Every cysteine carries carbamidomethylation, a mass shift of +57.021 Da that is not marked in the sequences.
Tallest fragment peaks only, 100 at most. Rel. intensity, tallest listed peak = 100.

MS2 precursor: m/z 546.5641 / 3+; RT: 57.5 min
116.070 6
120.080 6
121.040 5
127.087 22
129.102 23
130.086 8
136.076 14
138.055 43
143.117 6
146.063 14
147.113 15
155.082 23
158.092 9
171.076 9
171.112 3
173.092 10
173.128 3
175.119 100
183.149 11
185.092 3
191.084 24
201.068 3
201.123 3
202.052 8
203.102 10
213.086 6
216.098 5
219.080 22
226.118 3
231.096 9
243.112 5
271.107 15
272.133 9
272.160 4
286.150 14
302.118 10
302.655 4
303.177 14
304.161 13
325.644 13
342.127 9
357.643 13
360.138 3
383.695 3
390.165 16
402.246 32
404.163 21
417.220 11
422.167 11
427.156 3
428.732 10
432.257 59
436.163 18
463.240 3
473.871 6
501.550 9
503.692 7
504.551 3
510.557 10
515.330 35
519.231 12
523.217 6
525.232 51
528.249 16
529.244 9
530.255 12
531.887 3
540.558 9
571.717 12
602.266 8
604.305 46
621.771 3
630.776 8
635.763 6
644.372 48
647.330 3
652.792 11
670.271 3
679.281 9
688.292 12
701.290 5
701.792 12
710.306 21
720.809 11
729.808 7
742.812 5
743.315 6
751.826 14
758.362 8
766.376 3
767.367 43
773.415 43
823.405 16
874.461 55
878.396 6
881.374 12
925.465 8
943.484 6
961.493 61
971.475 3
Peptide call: AM[Oxidation]DTLGVEYGDKER with a calcium ion in place of two protons (+37.947 Da) (unlocalised) (0.90)
Source protein: Guanine nucleotide-binding protein G(o) subunit alpha (Gnao1, P18872)
Location: 87-100
Taxon: Mus musculus
Fragment assignments: 136.076 imm. Y, 155.082 b2-CH4SO, 158.092 y1-NH3, 175.119 y1, 191.084 a2, 201.068 b2-H2O, 219.080 b2, 272.160 int. TLG, 286.150 y2-H2O, 302.655 y5++, 304.161 y2, 432.257 y3, 473.871 y12+++, 525.232 prec-CH4SO+++, 530.255 y4-NH3, 540.558 prec-H2O+++, 602.266 y10++, 604.305 y5, 652.792 y11++, 701.792 y12-NH3++, 710.306 y12++, 767.367 y6

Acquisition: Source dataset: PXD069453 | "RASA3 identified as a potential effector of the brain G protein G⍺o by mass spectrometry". Taxon: Mus musculus. Conditions of this sample: material: whole brain lysate immunoprecipitate; treatment: anti-Gαo IP, GTPγS; dose: 100 µM nucleotide; extract: gel plug in-gel tryptic digest. Peptides were produced with trypsin as the protease. Acquisition was done on Q Exactive Plus.